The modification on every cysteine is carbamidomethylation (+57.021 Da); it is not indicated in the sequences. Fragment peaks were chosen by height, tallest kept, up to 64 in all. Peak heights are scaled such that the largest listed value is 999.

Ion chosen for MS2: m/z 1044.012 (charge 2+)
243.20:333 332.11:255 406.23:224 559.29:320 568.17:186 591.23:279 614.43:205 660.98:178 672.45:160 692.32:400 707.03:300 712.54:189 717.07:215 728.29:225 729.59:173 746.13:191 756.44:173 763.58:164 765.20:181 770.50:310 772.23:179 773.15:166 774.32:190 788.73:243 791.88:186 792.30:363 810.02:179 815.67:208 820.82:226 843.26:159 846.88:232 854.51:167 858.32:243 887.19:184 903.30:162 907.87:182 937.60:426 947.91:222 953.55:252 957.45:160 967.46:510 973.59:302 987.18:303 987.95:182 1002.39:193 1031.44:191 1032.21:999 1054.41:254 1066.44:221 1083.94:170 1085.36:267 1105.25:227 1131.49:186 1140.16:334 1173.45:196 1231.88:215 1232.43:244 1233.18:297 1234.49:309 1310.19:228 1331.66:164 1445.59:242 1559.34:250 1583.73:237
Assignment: IEYVHNVTETQTNPQTGR (prob. 99%)
Calculated mass: 2086.0079 Da | Explained intensity: 18% | Source protein: Lipoprotein (Tery_0260, Q119T0) | Location: 119-136 | Neutral mass: 2086.009 Da | Stretches of unproven order: T10-T12, N13-R18
Labelled peaks: y6 672.45, y9 1002.39, y10 1131.49, y11 1232.43, y12 1331.66, y13 1445.59, y14(2+) 792.30, y17(2+) 987.18, b2 243.20, b3 406.23, b9 1085.36, a6 728.29

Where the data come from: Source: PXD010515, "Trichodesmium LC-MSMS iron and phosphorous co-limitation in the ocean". Sample organism: Trichodesmium erythraeum IMS101. Conditions of this sample: strain: IMS101. Peptides were produced with trypsin as the protease. Instrument for these spectra: Orbitrap Fusion. Fragment tolerance: 0.5 m/z.